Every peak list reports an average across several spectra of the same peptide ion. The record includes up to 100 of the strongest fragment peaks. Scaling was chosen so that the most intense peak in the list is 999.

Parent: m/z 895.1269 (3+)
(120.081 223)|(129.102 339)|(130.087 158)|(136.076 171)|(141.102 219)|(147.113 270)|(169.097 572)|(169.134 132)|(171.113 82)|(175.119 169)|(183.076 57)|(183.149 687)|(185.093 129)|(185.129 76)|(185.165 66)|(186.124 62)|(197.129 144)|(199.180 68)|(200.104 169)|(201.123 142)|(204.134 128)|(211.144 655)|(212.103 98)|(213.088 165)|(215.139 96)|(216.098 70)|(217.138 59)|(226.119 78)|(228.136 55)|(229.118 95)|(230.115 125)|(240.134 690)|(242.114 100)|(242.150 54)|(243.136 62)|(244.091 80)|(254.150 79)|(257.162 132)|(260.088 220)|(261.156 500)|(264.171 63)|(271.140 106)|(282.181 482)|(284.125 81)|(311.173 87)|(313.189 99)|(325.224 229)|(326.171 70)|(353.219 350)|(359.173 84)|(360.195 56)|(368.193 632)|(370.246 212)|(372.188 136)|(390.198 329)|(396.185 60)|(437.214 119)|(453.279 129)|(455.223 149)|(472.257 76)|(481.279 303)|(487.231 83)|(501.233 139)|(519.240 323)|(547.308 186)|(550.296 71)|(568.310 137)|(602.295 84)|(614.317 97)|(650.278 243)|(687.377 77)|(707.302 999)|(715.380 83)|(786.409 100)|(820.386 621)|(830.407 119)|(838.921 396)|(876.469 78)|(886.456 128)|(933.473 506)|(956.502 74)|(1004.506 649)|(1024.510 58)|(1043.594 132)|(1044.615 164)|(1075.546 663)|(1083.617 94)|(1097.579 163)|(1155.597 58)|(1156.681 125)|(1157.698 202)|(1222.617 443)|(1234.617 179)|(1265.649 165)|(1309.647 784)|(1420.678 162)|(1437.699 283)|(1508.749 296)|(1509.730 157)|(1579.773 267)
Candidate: FREGFTRLPAAQSFAALLGMEEGGK 99%
Theoretical neutral mass: 2682.3588 Da | Intensity explained: 70% | Bond coverage: 18 of 24
Peak assignments: immonium F = 120.081, y1-18 = 129.102, y1-17 = 130.087, internal-PA-28 = 141.102, y1 = 147.113, internal-PA = 169.097, internal-LG = 171.113, internal-LP-28 = 183.149, internal-AL = 185.129, y2-18 = 186.124, internal-AQ = 200.104, y2 = 204.134, internal-LP = 211.144, internal-QS = 216.098, internal-PAA = 240.134, internal-EGG = 244.091, y3 = 261.156, internal-AAQ = 271.140, internal-LPA = 282.181, internal-LPAA = 353.219, internal-PAAQ = 368.193, y4-18 = 372.188, y4 = 390.198, internal-PAAQS = 455.223, y5-18 = 501.233, y5 = 519.240, internal-PAAQSF = 602.295, y6 = 650.278, y7 = 707.302, y8 = 820.386, y17-17(2+) = 830.407, y17(2+) = 838.921, y18-18(2+) = 886.456, y9 = 933.473, y10 = 1004.506, y11 = 1075.546, y21(2+) = 1097.579, y12 = 1222.617, y13 = 1309.647, y14-17 = 1420.678, y14 = 1437.699, y15 = 1508.749, y15 iso1 = 1509.730, y16 = 1579.773

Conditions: The sample derives from Escherichia coli. Fragmentation | HCD.